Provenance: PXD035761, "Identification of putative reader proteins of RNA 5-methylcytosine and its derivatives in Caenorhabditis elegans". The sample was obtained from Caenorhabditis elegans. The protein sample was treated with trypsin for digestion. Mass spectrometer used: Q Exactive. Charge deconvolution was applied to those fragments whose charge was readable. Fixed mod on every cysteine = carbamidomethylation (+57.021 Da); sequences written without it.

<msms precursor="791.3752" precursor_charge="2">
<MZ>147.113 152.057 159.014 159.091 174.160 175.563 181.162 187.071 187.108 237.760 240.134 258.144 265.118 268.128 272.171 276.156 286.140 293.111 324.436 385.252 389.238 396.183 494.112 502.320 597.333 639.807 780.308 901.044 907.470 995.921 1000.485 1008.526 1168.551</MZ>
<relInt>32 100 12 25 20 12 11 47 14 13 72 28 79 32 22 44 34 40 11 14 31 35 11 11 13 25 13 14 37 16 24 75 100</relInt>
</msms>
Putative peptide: EGVQCTFEELIEK
Posterior probability: 0.99
Modified residues: only the fixed ones
Chemical formula: C68H108N16O25S
Theoretical neutral mass: 1580.7392 Da
Error: -2.1 ppm
Matched intensity: 50%
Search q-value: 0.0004
Species: Caenorhabditis elegans
Labelled peaks: y1 at 147.113 | b2 at 187.071 | a3 at 258.144 | b3-H2O at 268.128 | y2 at 276.156 | b3 at 286.140 | y3 at 389.238 | b4-H2O at 396.183 | y4 at 502.320 | y10-H2O²⁺ at 639.807 | y7 at 907.470 | y8 at 1008.526 | y9 at 1168.551